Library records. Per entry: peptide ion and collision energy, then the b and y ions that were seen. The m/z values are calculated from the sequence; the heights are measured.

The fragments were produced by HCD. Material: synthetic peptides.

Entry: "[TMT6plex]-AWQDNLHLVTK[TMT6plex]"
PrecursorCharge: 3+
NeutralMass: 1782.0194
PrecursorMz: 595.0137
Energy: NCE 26
mzs: [301.207, 376.276, 413.771, 470.313, 477.323, 487.287, 527.335, 547.783, 576.392, 584.848, 604.325, 615.345, 653.859, 689.476, 704.383, 730.372, 741.917, 826.535, 844.415, 957.499, 1094.558]
intensities: [0.03, 0.15, 0.33, 0.03, 0.60, 0.02, 0.13, 1.00, 0.93, 0.01, 0.63, 0.04, 0.28, 0.64, 0.04, 0.17, 0.02, 0.11, 0.21, 0.46, 0.01]
assignment: ["b1", "y1", "y5^2", "y6^2", "y2", "b2", "y7^2", "b7^2", "y3", "y8^2", "b8^2", "b3", "b9^2", "y4", "b10^2", "b4", "y10^2", "y5", "b5", "b6", "b7"]

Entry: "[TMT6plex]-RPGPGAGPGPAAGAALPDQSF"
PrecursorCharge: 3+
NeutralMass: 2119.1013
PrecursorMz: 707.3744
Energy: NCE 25
mzs: [166.086, 253.118, 381.177, 386.271, 572.825, 593.257, 608.343, 636.854, 672.373, 706.341, 707.891, 764.433, 870.473, 934.502]
intensities: [0.02, 0.06, 0.01, 0.01, 0.03, 0.21, 0.05, 0.05, 0.24, 0.02, 1.00, 0.82, 0.05, 0.07]
assignment: ["y1", "y2", "y3", "b1", "b11^2", "y5", "b12^2", "b13^2", "b14^2", "y6", "b15^2", "b16^2", "b18^2", "b19^2"]

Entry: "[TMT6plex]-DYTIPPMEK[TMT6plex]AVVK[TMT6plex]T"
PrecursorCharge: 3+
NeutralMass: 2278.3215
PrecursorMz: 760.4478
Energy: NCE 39
mzs: [345.197, 477.323, 508.260, 552.381, 576.392, 609.308, 616.903, 675.460, 722.392, 730.949, 746.497, 767.423, 779.476, 802.942, 819.445, 836.018, 852.476, 902.010, 1460.891, 1557.944]
intensities: [0.60, 0.19, 0.30, 0.10, 0.16, 1.00, 0.08, 0.10, 0.58, 0.20, 0.13, 0.04, 0.81, 0.09, 0.04, 0.03, 0.09, 0.03, 0.04, 0.08]
assignment: ["b1", "y2", "b2", "y6^2", "y3", "b3", "y7^2", "y4", "b4", "y9^2", "y5", "b9^2", "y10^2", "b10^2", "b5", "y11^2", "b11^2", "b12^2", "y9", "y10"]

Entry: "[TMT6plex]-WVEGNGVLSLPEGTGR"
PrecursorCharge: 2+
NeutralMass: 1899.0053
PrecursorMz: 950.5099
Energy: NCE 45
mzs: [175.119, 232.140, 333.188, 390.210, 416.250, 515.318, 519.252, 616.305, 644.361, 693.355, 701.382, 729.389, 815.425, 816.421, 872.446, 929.505, 971.515, 1028.573, 1084.599, 1085.595, 1171.631, 1199.638, 1256.659, 1385.702, 1484.770]
intensities: [0.40, 0.11, 0.06, 0.56, 1.00, 0.34, 0.03, 0.32, 0.27, 0.01, 0.13, 0.08, 0.21, 0.12, 0.51, 0.07, 0.16, 0.02, 0.05, 0.06, 0.03, 0.01, 0.08, 0.03, 0.03]
assignment: ["y1", "y2", "y3", "y4", "b1", "b2", "y5", "y6", "b3", "y14^2", "b4", "y7", "b5", "y8", "b6", "y9", "b7", "y10", "b8", "y11", "b9", "y12", "y13", "y14", "y15"]

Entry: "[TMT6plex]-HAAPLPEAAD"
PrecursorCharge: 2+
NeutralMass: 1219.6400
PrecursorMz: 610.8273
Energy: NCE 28
mzs: [134.045, 205.082, 276.119, 360.224, 367.229, 408.750, 438.266, 473.271, 502.214, 508.790, 509.303, 544.309, 606.356, 712.351, 719.440, 945.536, 1016.573]
intensities: [0.02, 0.05, 0.05, 0.18, 0.04, 0.10, 0.08, 0.60, 0.45, 0.59, 0.62, 0.11, 0.04, 0.04, 1.00, 0.06, 0.03]
assignment: ["y1", "y2", "y3", "b5^2", "b1", "b6^2", "b2", "b7^2", "y5", "b8^2", "b3", "b9^2", "b4", "y7", "b5", "b7", "b8"]

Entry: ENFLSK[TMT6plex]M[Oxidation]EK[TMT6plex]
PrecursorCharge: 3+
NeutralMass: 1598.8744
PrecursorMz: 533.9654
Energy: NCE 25
mzs: [244.093, 326.681, 376.276, 391.161, 474.771, 504.245, 505.318, 548.825, 605.367, 612.810, 652.354, 678.902]
intensities: [0.13, 0.04, 0.13, 0.16, 0.01, 0.03, 0.36, 1.00, 0.34, 0.01, 0.21, 0.18]
assignment: ["b2", "y3^2", "y1", "b3", "b6^2", "b4", "y2", "y5^2", "y6^2", "b8^2", "y3", "y7^2"]

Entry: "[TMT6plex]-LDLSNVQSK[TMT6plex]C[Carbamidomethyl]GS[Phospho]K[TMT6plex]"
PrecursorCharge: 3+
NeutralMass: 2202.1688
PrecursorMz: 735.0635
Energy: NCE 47
mzs: [343.254, 376.276, 458.281, 571.365, 658.397, 772.440, 871.509, 999.567, 1086.599]
intensities: [0.30, 0.31, 1.00, 0.22, 0.20, 0.33, 0.12, 0.08, 0.03]
assignment: ["b1", "y1", "b2", "b3", "b4", "b5", "b6", "b7", "b8"]

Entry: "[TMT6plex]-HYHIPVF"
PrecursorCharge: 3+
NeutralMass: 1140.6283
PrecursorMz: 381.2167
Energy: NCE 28
mzs: [166.086, 265.155, 265.650, 334.179, 362.207, 390.721, 439.248, 475.292, 488.782, 530.292, 667.351]
intensities: [0.39, 0.03, 0.05, 0.52, 0.03, 1.00, 0.14, 0.05, 0.13, 0.17, 0.01]
assignment: ["y1", "y2", "b2^2", "b3^2", "y3", "b4^2", "b5^2", "y4", "b6^2", "b2", "b3"]